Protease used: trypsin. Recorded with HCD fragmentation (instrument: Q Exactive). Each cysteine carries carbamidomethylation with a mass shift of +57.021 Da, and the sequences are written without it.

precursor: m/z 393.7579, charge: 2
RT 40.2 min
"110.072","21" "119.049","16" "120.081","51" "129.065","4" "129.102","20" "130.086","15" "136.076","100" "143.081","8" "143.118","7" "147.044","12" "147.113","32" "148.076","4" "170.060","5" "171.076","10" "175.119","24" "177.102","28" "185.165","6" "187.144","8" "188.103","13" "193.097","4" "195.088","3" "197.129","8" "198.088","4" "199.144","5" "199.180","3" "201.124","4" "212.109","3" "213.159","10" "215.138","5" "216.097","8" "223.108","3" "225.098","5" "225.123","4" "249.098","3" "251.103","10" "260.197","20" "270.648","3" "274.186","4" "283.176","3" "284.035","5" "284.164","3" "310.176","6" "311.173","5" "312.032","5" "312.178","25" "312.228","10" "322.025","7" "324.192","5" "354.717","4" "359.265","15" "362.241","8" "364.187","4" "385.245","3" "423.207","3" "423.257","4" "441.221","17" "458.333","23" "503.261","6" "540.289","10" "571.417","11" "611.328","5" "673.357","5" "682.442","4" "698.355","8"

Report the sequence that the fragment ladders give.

A precursor at m/z 393.7579 with charge 2+ means a neutral mass of 785.501 Da.

Reading from the C-terminal end, the y series starts at water plus a proton (19.018):
y1 147.113: +128.095 = K
y2 260.197: +113.084 = L/I
y3 359.265: +99.068 = V
y4 458.333: +99.068 = V
y5 571.417: +113.084 = L/I
Step from the last y ion to MH+: 215.09 = a gap that fits N + T, or Q + S (order open)

That gives <215.09>LVVLK; these steps do not settle the rest. Mass does not tell L from I, so L stands for either.

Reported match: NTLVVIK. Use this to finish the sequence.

NT weighs 215.091, for the gap of 215.09.
Calculated mass 785.501 Da; observed 785.501 Da.

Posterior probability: 0.99
Fragment annotation: 129.102 -> y1-H2O, 130.086 -> y1-NH3, 147.113 -> y1, 188.103 -> a2, 198.088 -> b2-H2O, 216.097 -> b2, 260.197 -> y2, 311.173 -> b3-H2O, 312.228 -> int(LVV), 359.265 -> y3, 385.245 -> parent-NH3 2+, 458.333 -> y4, 571.417 -> y5